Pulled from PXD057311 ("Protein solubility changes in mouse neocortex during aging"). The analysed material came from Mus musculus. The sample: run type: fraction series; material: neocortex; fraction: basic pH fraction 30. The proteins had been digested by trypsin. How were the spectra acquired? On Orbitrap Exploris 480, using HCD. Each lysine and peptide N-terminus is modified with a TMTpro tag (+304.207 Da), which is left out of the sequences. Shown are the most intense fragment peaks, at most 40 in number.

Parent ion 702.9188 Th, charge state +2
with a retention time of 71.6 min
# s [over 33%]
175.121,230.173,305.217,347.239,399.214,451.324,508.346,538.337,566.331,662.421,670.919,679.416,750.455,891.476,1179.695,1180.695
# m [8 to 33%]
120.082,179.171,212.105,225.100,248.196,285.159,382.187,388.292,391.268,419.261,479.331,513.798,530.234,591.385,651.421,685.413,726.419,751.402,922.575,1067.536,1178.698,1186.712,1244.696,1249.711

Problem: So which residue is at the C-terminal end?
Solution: K, lysine.

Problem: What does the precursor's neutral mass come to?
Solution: A neutral mass of 1403.823 Da follows from (m/z − 1.00728) × 2.

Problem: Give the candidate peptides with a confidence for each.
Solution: NFIAM[Oxidation]GK
Est. probability: 0.99

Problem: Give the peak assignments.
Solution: 120.082 (immonium F) | 305.217 (intact tag) | 391.268 (a(1)) | 419.261 (b(1)) | 451.324 (y(1)) | 508.346 (y(2)) | 538.337 (a(2)) | 566.331 (b(2)) | 591.385 (y(3)-64) | 651.421 (a(3)) | 662.421 (y(4)-64) | 670.919 (precursor-64^2+) | 679.416 (b(3)) | 726.419 (y(4)) | 750.455 (b(4)) | 922.575 (y(6)-64)

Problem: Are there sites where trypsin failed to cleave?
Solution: No missed sites.

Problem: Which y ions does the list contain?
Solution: y1, y2 and y4.

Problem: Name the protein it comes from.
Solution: BAR/IMD domain-containing adapter protein 2 (Baiap2, Q8BKX1), residues 30 to 36.

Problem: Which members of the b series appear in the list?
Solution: b1, b2, b3 and b4.